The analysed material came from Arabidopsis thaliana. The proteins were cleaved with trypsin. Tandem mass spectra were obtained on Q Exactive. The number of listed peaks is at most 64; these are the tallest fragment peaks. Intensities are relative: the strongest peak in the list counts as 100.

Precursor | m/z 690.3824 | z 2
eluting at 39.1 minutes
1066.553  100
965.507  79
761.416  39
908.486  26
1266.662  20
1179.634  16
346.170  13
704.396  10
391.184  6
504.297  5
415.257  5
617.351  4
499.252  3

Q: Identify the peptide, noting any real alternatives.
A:
1) ISITGFGSLLSER 99%

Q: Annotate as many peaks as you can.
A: 415.257 b4, 704.396 y6, 761.416 y7, 908.486 y8, 965.507 y9, 1066.553 y10, 1179.634 y11, 1266.662 y12